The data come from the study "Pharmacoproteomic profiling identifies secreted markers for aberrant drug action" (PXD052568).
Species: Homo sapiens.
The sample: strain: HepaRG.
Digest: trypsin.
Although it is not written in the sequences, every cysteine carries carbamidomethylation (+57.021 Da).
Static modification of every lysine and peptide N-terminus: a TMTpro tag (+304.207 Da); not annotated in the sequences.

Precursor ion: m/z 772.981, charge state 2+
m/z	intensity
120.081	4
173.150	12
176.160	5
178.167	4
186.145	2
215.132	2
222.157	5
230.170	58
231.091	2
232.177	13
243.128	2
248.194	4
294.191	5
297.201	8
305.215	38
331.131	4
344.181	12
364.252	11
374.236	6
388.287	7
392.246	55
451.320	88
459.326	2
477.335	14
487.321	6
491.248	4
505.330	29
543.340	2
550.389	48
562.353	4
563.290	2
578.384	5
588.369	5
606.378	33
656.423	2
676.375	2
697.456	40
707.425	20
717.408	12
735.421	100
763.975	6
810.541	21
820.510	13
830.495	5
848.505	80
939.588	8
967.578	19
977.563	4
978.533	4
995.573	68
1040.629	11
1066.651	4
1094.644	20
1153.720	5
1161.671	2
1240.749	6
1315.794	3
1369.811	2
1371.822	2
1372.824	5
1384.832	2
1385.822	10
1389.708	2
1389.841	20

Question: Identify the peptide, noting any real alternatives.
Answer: SLTELFVK (99%)

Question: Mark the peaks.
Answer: y1 at 451.320, y2 at 550.389, y3 at 697.456, y4 at 810.541, y5 at 939.588, y6 at 1040.629, y7 at 1153.720, b1 at 392.246, b2 at 505.330, b3 at 606.378, b4 at 735.421, b5 at 848.505, b6 at 995.573, b7 at 1094.644, b2-H2O at 487.321, b3-H2O at 588.369, b4-H2O at 717.408, b5-H2O at 830.495, b6-H2O at 977.563, a1 at 364.252, a2 at 477.335, a3 at 578.384, a4 at 707.425, a5 at 820.510, a6 at 967.578, a7 at 1066.651, precursor-H2O^2 at 763.975, int LTE at 344.181, int TELF at 491.248, imm. F at 120.081, whole tag at 305.215

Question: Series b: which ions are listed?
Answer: b1, b2, b3, b4, b5, b6 and b7.